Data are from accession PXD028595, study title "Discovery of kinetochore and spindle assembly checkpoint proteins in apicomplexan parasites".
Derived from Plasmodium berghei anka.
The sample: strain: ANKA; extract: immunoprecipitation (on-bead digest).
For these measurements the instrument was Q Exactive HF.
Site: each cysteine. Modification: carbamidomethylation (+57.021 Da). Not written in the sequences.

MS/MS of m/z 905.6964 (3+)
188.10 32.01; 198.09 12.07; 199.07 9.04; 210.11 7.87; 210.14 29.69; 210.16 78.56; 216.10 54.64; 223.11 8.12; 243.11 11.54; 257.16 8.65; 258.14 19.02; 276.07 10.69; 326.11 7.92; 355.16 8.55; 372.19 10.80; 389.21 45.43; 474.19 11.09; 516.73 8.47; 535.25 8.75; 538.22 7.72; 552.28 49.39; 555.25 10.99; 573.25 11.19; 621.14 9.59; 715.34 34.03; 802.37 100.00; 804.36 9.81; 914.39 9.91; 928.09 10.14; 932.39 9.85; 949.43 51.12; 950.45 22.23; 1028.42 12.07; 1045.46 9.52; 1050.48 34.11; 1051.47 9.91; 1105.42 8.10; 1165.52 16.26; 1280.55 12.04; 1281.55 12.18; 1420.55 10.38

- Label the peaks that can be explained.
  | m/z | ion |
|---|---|
| 188.10 | a2 |
| 198.09 | b2-H2O |
| 199.07 | b2-NH3 |
| 216.10 | b2 |
| 243.11 | int NQ |
| 257.16 | y2-H2O |
| 258.14 | y2-NH3 |
| 276.07 | int DC |
| 372.19 | y3-NH3 |
| 389.21 | y3 |
| 474.19 | b5 |
| 535.25 | y4-NH3 |
| 552.28 | y4 |
| 555.25 | b6-H2O |
| 715.34 | y5 |
| 802.37 | y6 |
| 949.43 | y7 |
| 950.45 | y7 isotope |
| 1028.42 | b10-NH3 |
| 1045.46 | b10 |
| 1050.48 | y8 |
| 1051.47 | y8 isotope |
| 1165.52 | y9 |
| 1280.55 | y10 |
| 1281.55 | y10 isotope |

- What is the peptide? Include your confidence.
  NTSNGVKNDDCDDDDTFSYYNQK 0.99